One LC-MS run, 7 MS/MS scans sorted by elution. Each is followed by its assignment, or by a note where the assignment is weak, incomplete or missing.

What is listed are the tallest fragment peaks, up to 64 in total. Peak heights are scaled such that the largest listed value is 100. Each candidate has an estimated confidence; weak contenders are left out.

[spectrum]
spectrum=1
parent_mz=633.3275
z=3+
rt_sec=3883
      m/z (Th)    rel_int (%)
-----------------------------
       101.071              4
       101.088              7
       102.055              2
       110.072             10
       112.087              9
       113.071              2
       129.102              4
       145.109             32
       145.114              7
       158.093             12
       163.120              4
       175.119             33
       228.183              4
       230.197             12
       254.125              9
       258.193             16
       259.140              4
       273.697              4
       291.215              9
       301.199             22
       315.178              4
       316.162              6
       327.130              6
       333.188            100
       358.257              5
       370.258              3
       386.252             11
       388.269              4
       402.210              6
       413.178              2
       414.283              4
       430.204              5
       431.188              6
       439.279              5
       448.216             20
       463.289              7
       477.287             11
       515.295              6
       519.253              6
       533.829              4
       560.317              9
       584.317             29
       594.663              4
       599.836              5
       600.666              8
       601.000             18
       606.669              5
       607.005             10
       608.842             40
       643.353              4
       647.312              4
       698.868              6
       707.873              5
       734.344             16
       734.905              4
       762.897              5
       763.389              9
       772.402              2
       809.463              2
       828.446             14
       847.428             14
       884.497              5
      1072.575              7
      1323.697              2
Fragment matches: 175.119 y1 +R; 333.188 y3 +GT; 448.216 y4 +N[+0.9840]; 519.253 y5 +A; 647.312 y6 +Q; 258.193 b1 +[+144.1021]-L; 386.252 b2 +Q; 515.295 b3 +E; 158.093 y1-NH3; 259.140 y2-NH3; 315.178 y3-H2O; 316.162 y3-NH3; 430.204 y4-H2O; 431.188 y4-NH3; 599.836 y10-H3PO4++; 643.353 y11-H3PO4++; 707.873 y12-H3PO4++; 584.317 b4-H2O; 477.287 b6-H2O++; 533.829 b7-H2O++; 230.197 a1; 358.257 a2; 600.666 parent-H3PO4+++; 370.258 PK[+144.1021] internal; 101.071 Q immonium; 102.055 E immonium; 112.087 R-NH3 immonium; 145.109 tag ion
Peptide call: [+144.1021]-LQESPK[+144.1021]LS[+79.9663]QAN[+0.9840]GTR (moderate, 70%); or another sequence or form (very weak, 30%)

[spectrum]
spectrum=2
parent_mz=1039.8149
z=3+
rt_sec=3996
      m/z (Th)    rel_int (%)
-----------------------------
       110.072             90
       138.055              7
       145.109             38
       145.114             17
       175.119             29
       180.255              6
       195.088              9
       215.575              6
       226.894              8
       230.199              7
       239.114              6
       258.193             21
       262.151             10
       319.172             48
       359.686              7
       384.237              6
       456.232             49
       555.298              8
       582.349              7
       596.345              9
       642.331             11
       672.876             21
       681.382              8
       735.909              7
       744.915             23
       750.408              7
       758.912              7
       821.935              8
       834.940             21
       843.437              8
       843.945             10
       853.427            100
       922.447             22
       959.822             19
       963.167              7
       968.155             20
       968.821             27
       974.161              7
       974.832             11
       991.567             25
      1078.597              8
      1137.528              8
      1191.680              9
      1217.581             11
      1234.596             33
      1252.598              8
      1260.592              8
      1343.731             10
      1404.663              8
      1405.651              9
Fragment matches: 175.119 y1 +R; 262.151 y2 +S; 319.172 y3 +G; 456.232 y4 +H; 555.298 y5 +V; 642.331 y6 +S; 853.427 y8 +PN; 258.193 b1 +[+144.1021]-L; 991.567 b7; 1078.597 b8 +S; 1191.680 b9 +L; 596.345 b9++; 758.912 b12++ +STH; 922.447 y9-H3PO4; 1137.528 y11-H3PO4; 1234.596 y12-H3PO4; 681.382 b11-H2O++; 750.408 b12-NH3++; 843.945 b14-H3PO4++; 230.199 a1; 195.088 HG internal; 239.114 TH internal; 110.072 H immonium; 145.109 tag ion
Peptide call: [+144.1021]-LTSASK[+144.1021]DSLSTHTS[+79.9663]PSQS[+79.9663]PNSVHGSR picked at isotope +1 (moderate, 75%); or [+144.1021]-LTSASK[+144.1021]DSLS[+79.9663]THTSPSQS[+79.9663]PNSVHGSR picked at isotope +1 (very weak, 10%); or [+144.1021]-LTSASK[+144.1021]DSLSTHT[+79.9663]SPSQS[+79.9663]PNSVHGSR picked at isotope +1 (very weak, 5%); or [+144.1021]-LTSASK[+144.1021]DSLST[+79.9663]HTSPSQS[+79.9663]PNSVHGSR picked at isotope +1 (very weak, 5%)
The peaks do not settle the modification site.
Protein match: Rabenosyn-5 (Rbsn, Q80Y56)

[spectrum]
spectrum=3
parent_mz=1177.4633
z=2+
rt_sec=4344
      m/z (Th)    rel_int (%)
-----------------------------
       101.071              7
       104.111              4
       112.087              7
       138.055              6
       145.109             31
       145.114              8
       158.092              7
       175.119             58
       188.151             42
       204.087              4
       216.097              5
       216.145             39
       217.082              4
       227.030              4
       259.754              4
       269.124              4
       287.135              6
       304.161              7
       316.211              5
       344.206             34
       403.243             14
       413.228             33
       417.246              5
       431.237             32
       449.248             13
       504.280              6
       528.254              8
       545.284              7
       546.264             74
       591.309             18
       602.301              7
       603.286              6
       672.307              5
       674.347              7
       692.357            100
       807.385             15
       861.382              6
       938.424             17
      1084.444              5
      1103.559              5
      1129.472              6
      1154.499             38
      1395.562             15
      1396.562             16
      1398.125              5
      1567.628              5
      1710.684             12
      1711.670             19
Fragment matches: 175.119 y1 +R; 304.161 y2 +E; 417.246 y3 +L; 504.280 y4 +S; 591.309 y5 +S; 692.357 y6 +T; 807.385 y7 +D; 938.424 y8 +M; 1154.499 y10 +SE; 216.145 b1 +[+144.1021]-A; 344.206 b2 +Q; 431.237 b3 +S; 546.264 b4 +N[+0.9840]; 603.286 b5 +G; 158.092 y1-NH3; 287.135 y2-NH3; 674.347 y6-H2O; 1395.562 y13-H2O; 1396.562 y13-NH3; 1567.628 y15-NH3; 1710.684 y17-H3PO4; 413.228 b3-H2O; 528.254 b4-H2O; 672.307 b6-H3PO4; 188.151 a1; 316.211 a2; 403.243 a3; 216.097 QS internal; 217.082 SE internal; 101.071 Q immonium; 112.087 R-NH3 immonium; 145.109 tag ion
Peptide call: [+144.1021]-AQSN[+0.9840]GS[+79.9663]GNGSDSEMDTSSLER (strong, 90%)
Chemical formula: C83[13C]3H141N27[15N]O45PS | Calculated monoisotopic mass: 2352.9135 Da | Precursor error: -0.6 ppm | Matched intensity: 86% | Protein match: Rho GTPase-activating protein 35 (Arhgap35, Q91YM2) | Stretches of unproven order: S6-D11, S12-E13

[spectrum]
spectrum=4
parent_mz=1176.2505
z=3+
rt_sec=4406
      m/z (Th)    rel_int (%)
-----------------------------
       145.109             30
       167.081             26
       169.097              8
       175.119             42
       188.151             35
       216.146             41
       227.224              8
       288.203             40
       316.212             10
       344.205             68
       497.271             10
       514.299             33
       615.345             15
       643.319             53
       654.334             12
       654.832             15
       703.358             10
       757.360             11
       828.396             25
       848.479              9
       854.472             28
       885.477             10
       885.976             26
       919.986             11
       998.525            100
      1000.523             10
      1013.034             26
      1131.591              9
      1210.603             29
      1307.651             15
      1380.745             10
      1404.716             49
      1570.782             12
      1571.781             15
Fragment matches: 175.119 y1 +R; 288.203 y2 +I; 514.299 y4 +PE; 615.345 y5 +T; 854.472 y8 +PAA; 998.525 y10 +GS; 1210.603 y12 +PD; 1307.651 y13 +P; 654.334 y13++; 1404.716 y14 +P; 216.146 b1 +[+144.1021]-A; 344.205 b2 +Q; 643.319 b5 +PSD; 757.360 b6 +N; 828.396 b7 +A; 885.477 b13++; 497.271 y4-NH3; 1570.782 y16-H3PO4; 919.986 b14-H2O++; 188.151 a1; 316.212 a2; 169.097 AP internal; 145.109 tag ion; 654.832 y13++ 13C; 885.976 b13++ 13C; 1571.781 y16-H3PO4 13C
Peptide call: [+144.1021]-AQPSDNAPEK[+144.1021]GNK[+144.1021]SPS[+79.9663]PPPDGSPAATPEIR picked at isotope +2 (weak, 60%); or [+144.1021]-AQPSDNAPEK[+144.1021]GNK[+144.1021]S[+79.9663]PSPPPDGSPAATPEIR picked at isotope +2 (weak, 40%)
The peaks do not settle the modification site.
Protein match: Myc box-dependent-interacting protein 1 (Bin1, O08539)

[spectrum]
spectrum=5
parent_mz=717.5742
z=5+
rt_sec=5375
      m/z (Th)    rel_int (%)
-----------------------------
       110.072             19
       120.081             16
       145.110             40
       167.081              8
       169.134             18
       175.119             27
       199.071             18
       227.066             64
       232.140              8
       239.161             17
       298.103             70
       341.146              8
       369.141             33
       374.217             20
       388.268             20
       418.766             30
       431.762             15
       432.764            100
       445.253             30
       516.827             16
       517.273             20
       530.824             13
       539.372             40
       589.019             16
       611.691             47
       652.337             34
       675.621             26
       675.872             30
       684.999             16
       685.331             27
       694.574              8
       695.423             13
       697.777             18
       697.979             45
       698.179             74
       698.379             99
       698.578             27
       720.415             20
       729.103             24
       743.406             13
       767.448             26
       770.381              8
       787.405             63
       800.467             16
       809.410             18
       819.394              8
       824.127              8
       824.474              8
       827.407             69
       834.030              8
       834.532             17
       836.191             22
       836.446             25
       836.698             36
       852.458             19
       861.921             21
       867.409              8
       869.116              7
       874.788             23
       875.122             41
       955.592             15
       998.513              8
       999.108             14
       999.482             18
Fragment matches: 175.119 y1 +R; 517.273 y5; 787.405 y8 +QAA; 999.482 y10 +PN[+0.9840]; 827.407 y15++; 232.140 b1 +[+144.1021]-S; 374.217 b3 +AA; 445.253 b4 +A; 432.764 b6++ +FK[+144.1021]; 530.824 b8++ +PV; 770.381 y8-NH3; 861.921 y16-H3PO4++; 697.979 parent-H3PO4^5; 341.146 PN[+0.9840]Q internal; 120.081 F immonium; 145.110 tag ion; 698.179 parent-H3PO4^5 13C; 698.379 parent-H3PO4^5 13C2; 698.578 parent-H3PO4^5 13C3
Peptide call: [+144.1021]-SAAAFK[+144.1021]PVGSTSVK[+144.1021]S[+79.9663]PSWQRPN[+0.9840]QAAPSTGR (strong, 85%); or another sequence or form (very weak, 15%)
Chemical formula: C145[13C]9H248N44[15N]3O49P | Calculated monoisotopic mass: 3582.8310 Da | Precursor error: +1.0 ppm | Matched intensity: 42% | Protein match: PDZ and LIM domain protein 5 (Pdlim5, Q8CI51) | Stretches of unproven order: F5-K6, P7-V8, G9-S15, P16-R20, P21-N22, Q23-A25, P26-G29

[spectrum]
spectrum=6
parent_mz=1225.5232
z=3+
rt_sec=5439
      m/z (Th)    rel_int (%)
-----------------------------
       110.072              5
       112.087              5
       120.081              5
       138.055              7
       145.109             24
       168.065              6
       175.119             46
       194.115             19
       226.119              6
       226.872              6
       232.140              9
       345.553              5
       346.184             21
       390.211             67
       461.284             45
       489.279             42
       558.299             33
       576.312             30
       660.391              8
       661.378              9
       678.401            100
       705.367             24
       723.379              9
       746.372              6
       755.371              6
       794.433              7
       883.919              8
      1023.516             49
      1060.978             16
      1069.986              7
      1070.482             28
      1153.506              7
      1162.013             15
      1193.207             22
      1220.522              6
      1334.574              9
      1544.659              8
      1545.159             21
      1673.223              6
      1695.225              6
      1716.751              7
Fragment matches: 175.119 y1 +R; 678.401 y5; 1023.516 y8 +TED; 755.371 y12++; 883.919 y14++ +QE; 1070.482 y17++ +EN[+0.9840]E; 232.140 b1 +[+144.1021]-S; 390.211 b3 +TG; 489.279 b4 +V; 576.312 b5 +S; 723.379 b6 +F; 660.391 y5-H2O; 661.378 y5-NH3; 746.372 y12-H2O++; 1220.522 y20-NH3++; 1334.574 y22-H3PO4++; 1544.659 y25-H3PO4++; 1673.223 y28-H3PO4++; 558.299 b5-H2O; 705.367 b6-H2O; 461.284 a4; 112.087 R-NH3 immonium; 120.081 F immonium; 145.109 tag ion; 1545.159 y25-H3PO4++ 13C
Peptide call: [+144.1021]-STGVSFWT[+79.9663]QDSDEN[+0.9840]EQERQSDTEDGSSK[+144.1021]R (weak, 55%); or [+144.1021]-STGVSFWTQDS[+79.9663]DENEQERQSDTEDGSSK[+144.1021]R picked at isotope +1 (very weak, 10%); or [+144.1021]-STGVSFWT[+79.9663]Q[+0.9840]DSDENEQERQSDTEDGSSK[+144.1021]R (very weak, 10%); or [+144.1021]-STGVSFWT[+79.9663]QDSDENEQ[+0.9840]ERQSDTEDGSSK[+144.1021]R (very weak, 5%); or another sequence or form (very weak, 20%)
Protein match: Protein phosphatase 1 regulatory subunit 12A (Ppp1r12a, Q9DBR7)

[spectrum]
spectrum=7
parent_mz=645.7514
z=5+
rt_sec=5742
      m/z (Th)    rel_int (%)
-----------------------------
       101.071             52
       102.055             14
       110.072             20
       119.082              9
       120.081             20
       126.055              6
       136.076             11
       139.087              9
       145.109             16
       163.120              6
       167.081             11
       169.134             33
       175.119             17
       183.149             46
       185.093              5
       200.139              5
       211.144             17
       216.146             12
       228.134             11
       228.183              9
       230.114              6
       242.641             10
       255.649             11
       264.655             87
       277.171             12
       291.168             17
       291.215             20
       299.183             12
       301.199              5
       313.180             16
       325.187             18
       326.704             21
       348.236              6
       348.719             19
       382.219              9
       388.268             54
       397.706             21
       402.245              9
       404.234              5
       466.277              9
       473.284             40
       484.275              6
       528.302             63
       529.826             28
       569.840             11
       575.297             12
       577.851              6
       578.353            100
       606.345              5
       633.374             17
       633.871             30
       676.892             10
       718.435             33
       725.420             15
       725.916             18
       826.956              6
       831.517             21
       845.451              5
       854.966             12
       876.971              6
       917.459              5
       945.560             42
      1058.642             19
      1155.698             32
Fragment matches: 291.215 y1 +K[+144.1021]; 388.268 y2 +P; 718.435 y5 +SSR; 831.517 y6 +L; 945.560 y7 +N; 473.284 y7++; 1058.642 y8 +L; 529.826 y8++; 1155.698 y9 +P; 578.353 y9++; 569.840 y9-NH3++; 633.374 y10-H2O++; 633.871 y10-NH3++; 528.302 b4-H3PO4; 264.655 b4-H3PO4++; 313.180 b5-H3PO4++; 183.149 PL-CO internal; 200.139 QV-CO internal; 211.144 PL internal; 228.134 QV internal; 230.114 TQ internal; 325.187 PLN internal; 101.071 Q immonium; 102.055 E immonium; 145.109 tag ion
Peptide call: [+144.1021]-RGTS[+79.9663]PVTQVK[+144.1021]DETTAQPLNLSSRPK[+144.1021] picked at isotope +2 (strong, 85%); or [+144.1021]-RGT[+79.9663]SPVTQVK[+144.1021]DETTAQPLNLSSRPK[+144.1021] picked at isotope +2 (very weak, 5%)
The peaks do not settle the modification site.
Chemical formula: C126[13C]9H233N39[15N]3O46P | Calculated monoisotopic mass: 3221.7135 Da | Matched intensity: 64% | Protein match: Transcription factor SOX-6 (Sox6, P40645) | Stretches of unproven order: R1-Q16, S21-R23

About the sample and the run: Species of origin: Mus musculus. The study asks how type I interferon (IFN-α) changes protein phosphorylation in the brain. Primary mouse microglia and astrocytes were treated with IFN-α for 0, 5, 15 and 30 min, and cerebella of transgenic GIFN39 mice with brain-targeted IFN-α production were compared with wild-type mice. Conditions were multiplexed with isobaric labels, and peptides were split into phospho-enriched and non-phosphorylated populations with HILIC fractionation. The sample: material: primary astrocytes; extract: singly phosphorylated peptides; fraction: 2. The digesting enzyme was trypsin. The experiment used Q Exactive as its mass spectrometer.